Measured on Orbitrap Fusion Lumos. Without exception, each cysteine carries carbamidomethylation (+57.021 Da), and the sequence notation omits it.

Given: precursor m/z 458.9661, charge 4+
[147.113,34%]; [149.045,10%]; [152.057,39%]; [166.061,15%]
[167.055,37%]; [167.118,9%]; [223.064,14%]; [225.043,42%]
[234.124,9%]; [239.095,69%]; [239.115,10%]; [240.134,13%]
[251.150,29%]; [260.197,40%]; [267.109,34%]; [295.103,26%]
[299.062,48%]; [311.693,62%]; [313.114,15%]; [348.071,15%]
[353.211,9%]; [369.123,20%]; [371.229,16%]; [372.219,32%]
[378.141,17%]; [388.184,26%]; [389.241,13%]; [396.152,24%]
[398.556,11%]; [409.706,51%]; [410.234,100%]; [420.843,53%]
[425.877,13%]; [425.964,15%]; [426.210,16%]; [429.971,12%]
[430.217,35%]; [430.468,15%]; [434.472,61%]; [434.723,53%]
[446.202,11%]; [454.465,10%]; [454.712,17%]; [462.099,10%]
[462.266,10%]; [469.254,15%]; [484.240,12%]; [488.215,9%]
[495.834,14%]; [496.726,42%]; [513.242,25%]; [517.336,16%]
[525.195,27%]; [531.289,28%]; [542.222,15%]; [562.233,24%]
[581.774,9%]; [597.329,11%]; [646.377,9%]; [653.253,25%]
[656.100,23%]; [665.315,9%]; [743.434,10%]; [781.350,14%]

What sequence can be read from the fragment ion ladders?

Neutral mass 1831.835 Da (precursor m/z 458.9661, 4+).

Series: y; read from: C-terminus; start: water plus a proton (19.018):
y1 147.113: +128.095 = K
y2 260.197: +113.084 = L/I
y3 389.241: +129.044 = E
y4 517.336: +128.095 = K
y5 646.377: +129.041 = E
y6 743.434: +97.057 = P
Step from the last y ion to MH+: 1089.41 = a stretch that the mass alone does not identify

b series, N-terminal residue first, counted from a proton (1.007):
b2 267.109: +266.102 = maybe E + H; order not shown
b3 396.152: +129.043 = E
b4 525.195: +129.043 = E
b5 653.253: +128.058 = Q
b6 781.350: +128.097 = K

From b 781.350, y 743.434 and the neutral mass: 309.07 = a stretch that the mass alone does not identify

Together the steps give {266.102}EEQK{309.07}PEKELK, with each open stretch written as its mass. Each L may be isoleucine.

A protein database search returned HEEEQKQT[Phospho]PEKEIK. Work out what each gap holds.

266.102 = HE (calculated 266.102)
309.07 = QT[Phospho] (calculated 309.073)
Its calculated mass is 1831.835 Da, and the precursor gives 1831.835.

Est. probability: 99%
Peak annotations: parent-H3PO4++++ 434.472; parent-H3PO4++++ iso1 434.723; b8-H3PO4++ 496.726; y2 260.197; b2 267.109; y1 147.113; y6++ 372.219; b4 525.195; b5 653.253; b3 396.152; b3-H2O 378.141; parent-NH3++++ 454.712; y3-H2O 371.229; y4 517.336; b6 781.350; y3 389.241; int PEKE 484.240; b7-H2O++ 446.202; int PEKEI 597.329; parent-H2O++++ 454.465; a2 239.115; y6 743.434; y5 646.377